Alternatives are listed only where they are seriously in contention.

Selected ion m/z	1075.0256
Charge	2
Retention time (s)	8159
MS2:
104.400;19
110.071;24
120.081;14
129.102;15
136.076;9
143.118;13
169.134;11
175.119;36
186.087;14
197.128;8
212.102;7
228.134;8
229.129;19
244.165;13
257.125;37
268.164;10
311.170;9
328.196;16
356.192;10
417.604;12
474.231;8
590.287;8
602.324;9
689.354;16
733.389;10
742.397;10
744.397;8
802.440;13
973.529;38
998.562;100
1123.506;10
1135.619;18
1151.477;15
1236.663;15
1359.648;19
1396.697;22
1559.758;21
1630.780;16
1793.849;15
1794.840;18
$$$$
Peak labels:
y(1) +R 175.119
y(6) 602.324
y(7) +S 689.354
y(8) +L 802.440
y(10) +PV 998.562
y(11) +H 1135.619
y(12) +T 1236.663
y(13) +C(cam) 1396.697
y(14) +Y 1559.758
y(15) +A 1630.780
y(16) +Y 1793.849
b(3) +GAG 186.087
b(4) +A 257.125
b(5) +V 356.192
b(7) +YA 590.287
b(11) 1151.477
a(4) 229.129
a(5) 328.196
internal PV-CO 169.134
internal PV 197.128
internal GAV 228.134
Imm-H 110.071
Imm-Y 136.076
y(16) M+1 1794.840
Best candidate: GAGAVYAYC(cam)THPVLSGGAIER [very high]
Chemical formula: C94H145N27O29S | Theoretical neutral mass: 2148.0422 Da | Taxon: Bordetella bronchiseptica | Neutral mass: 2148.037 Da | Residues whose order the peaks leave open: G1-G3, P12-V13, G16-E20

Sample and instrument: Organism: Bordetella bronchiseptica. Sample conditions: material: cells; medium: Stainer-Scholte medium. The sample was digested using trypsin. The experiment used Q Exactive as its mass spectrometer.